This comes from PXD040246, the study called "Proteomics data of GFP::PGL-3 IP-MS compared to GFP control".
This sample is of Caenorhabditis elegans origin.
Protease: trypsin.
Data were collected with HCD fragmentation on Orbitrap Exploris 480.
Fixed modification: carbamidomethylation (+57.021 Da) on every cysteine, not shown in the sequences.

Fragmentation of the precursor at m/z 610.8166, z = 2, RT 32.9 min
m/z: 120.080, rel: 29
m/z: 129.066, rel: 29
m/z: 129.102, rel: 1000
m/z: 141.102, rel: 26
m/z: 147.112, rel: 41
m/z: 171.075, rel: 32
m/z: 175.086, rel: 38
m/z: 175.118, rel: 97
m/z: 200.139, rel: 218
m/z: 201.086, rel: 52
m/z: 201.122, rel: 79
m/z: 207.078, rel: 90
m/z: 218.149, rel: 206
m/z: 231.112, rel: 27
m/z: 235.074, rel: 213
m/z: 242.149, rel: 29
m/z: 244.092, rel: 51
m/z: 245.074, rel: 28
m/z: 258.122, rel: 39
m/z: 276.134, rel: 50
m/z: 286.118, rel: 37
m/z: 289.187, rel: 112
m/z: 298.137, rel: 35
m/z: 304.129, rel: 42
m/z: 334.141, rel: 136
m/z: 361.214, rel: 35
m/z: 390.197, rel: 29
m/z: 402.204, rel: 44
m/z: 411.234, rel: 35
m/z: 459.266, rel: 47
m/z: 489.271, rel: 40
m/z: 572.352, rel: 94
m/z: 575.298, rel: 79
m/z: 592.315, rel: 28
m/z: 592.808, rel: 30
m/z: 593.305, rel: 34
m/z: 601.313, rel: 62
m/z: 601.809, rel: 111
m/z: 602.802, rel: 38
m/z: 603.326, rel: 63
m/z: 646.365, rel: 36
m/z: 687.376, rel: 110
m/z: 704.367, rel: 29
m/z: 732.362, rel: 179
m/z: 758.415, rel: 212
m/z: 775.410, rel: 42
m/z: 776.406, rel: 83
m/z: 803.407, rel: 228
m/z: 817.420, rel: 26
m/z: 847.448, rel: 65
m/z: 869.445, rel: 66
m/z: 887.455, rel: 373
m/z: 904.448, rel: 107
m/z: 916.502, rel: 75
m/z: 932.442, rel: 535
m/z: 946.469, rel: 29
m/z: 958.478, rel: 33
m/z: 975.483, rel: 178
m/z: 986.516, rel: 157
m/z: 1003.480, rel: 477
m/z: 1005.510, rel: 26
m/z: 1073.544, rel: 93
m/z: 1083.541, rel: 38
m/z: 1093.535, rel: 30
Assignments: y2 +KA at 218.149, y3 +A at 289.187, y5 +AE at 489.271, b5 at 603.326, b6 +E at 732.362, b7 +A at 803.407, b7^2 at 402.204, b8 +E at 932.442, b9 +A at 1003.480, y2-H2O at 200.139, y2-NH3 at 201.122, a6 at 704.367, a7 at 775.410, a8 at 904.448, a9 at 975.483, prec-H2O^2 at 601.809, imm(F) at 120.080
Interpretation: RDFLAEAEAKA
P(correct): 0.98
Elemental formula: C53H85N15O18
From protein: Large ribosomal subunit protein uL3 (rpl-3, P50880)
Residues: 391-401
Taxon: Caenorhabditis elegans
Observed mass: 1219.619 Da
Order not fixed by the main ion series: R1-A5, K10-A11